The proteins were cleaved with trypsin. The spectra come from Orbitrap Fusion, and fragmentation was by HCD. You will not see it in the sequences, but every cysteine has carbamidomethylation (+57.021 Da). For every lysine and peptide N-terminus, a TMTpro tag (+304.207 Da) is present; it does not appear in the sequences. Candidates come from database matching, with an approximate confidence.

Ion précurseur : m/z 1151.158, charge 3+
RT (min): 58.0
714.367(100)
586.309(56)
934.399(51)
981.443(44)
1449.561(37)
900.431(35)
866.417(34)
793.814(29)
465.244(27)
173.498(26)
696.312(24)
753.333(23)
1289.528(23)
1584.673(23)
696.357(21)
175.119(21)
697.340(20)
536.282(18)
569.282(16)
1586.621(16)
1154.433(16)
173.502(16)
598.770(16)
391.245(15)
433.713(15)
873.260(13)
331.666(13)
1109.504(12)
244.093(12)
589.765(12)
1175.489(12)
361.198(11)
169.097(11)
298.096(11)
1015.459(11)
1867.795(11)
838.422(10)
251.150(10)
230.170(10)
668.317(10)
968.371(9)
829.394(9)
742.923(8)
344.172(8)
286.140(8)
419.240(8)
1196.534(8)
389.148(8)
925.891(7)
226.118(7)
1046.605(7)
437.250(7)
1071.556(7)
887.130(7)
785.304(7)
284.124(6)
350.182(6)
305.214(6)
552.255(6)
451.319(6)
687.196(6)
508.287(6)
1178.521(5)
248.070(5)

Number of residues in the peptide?
Number of residues: 26.

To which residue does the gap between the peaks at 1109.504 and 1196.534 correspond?
The spacing of 87.030 matches serine (S), whose residue mass is 87.032.

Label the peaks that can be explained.
169.097 int PA, 175.119 y1, 226.118 int QP, 244.093 int DQ, 248.070 int SC, 251.150 int LH, 284.124 int DPA, 286.140 int GLD, 298.096 int HC, 305.214 whole tag, 344.172 y2-NH3, 361.198 y2, 389.148 int CID, 419.240 int PALH, 437.250 a1, 465.244 b1, 508.287 a2, 536.282 b2, 569.282 y4-NH3, 586.309 y4, 668.317 a3, 696.312 b3, 697.340 y5-NH3, 714.367 y5, 753.333 b4, 785.304 y12-NH3++, 793.814 y12++, 829.394 y6, 838.422 a5, 866.417 b5, 900.431 y7, 925.891 y15-NH3++, 934.399 y15++, 981.443 b6, 1015.459 y8, 1109.504 b7, 1175.489 y9, 1178.521 b8-H2O, 1196.534 b8, 1289.528 y10, 1449.561 y11, 1584.673 b11, 1586.621 y12, 1867.795 y15

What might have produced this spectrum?
CACGLDQSCIDPALHCNCDADQPQWR
Posterior probability: 0.99

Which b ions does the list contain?
b1, b2, b3, b4, b5, b6, b7, b8 and b11.